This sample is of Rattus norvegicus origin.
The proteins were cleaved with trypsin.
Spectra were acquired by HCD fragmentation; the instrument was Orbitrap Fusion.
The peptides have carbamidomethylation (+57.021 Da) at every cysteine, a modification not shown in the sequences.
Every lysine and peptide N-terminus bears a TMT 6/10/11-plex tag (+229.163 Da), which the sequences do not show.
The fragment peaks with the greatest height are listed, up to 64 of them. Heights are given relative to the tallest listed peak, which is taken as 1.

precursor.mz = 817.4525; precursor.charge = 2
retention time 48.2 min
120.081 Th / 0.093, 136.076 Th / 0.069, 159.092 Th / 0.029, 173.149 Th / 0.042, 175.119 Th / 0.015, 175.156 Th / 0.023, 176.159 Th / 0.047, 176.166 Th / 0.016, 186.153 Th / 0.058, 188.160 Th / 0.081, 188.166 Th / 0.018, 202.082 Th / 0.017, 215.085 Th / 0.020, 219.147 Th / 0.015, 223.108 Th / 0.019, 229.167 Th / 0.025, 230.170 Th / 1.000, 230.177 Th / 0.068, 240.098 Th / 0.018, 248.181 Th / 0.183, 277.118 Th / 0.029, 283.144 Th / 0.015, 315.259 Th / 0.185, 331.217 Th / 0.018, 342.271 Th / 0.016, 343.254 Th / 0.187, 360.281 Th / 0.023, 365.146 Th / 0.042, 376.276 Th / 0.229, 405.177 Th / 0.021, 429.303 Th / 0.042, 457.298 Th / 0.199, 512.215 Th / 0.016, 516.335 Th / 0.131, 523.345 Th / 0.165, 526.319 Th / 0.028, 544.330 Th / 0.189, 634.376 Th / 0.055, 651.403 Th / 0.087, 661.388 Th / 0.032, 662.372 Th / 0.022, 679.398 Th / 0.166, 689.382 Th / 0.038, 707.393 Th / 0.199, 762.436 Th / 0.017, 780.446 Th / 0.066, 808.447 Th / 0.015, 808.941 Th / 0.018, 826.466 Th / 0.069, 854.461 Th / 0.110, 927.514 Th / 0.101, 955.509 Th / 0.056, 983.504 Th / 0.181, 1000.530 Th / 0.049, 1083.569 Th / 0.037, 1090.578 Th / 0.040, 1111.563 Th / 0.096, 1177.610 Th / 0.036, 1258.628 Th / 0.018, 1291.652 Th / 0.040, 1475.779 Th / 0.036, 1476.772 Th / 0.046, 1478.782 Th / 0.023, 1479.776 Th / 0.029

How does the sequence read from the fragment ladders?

Precursor m/z = 817.4525, charge = 2+, neutral mass = 1632.890 Da.

y ions in order from the C-terminus, measured from water plus a proton (19.018):
y1 376.276: +357.258 = K(+229.16)
y2 523.345: +147.069 = F
y3 651.403: +128.058 = Q
y4 780.446: +129.043 = E
y5 927.514: +147.068 = F
y6 1090.578: +163.064 = Y
y7 1177.610: +87.032 = S
y8 1291.652: +114.042 = N
Between the last y ion and the whole peptide (MH+): 342.25 = L/I with the terminal +229.16

b series | from N-terminus | start H+ (1.007):
b1 343.254: +342.247 = L/I with the terminal +229.16
b2 457.298: +114.044 = N
b3 544.330: +87.032 = S
b4 707.393: +163.063 = Y
b5 854.461: +147.068 = F
b6 983.504: +129.043 = E
b7 1111.563: +128.059 = Q
b8 1258.628: +147.065 = F
Last b ion to whole peptide (MH+, less water): 357.26 = K(+229.16)

The peptide assignment is LNSYFEQFK, for which the calculated mass is 1632.892 Da. The mass differences alone cannot distinguish L from I.

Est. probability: 99%
Ion assignments:
y1: 376.28
y2: 523.35
y3: 651.40
y4: 780.45
y5: 927.51
y6: 1090.58
y7: 1177.61
y8: 1291.65
b1: 343.25
b2: 457.30
b3: 544.33
b4: 707.39
b5: 854.46
b6: 983.50
b7: 1111.56
b8: 1258.63
y3-NH3: 634.38
y4-H2O: 762.44
b3-H2O: 526.32
b4-H2O: 689.38
a1: 315.26
a2: 429.30
a3: 516.34
a4: 679.40
a5: 826.47
a6: 955.51
a7: 1083.57
parent-H2O^2: 808.45
parent-NH3^2: 808.94
int. NS: 202.08
int. FE: 277.12
int. NSY: 365.15
int. FEQ: 405.18
int. NSYF: 512.22
imm F: 120.08
imm Y: 136.08
whole tag: 230.17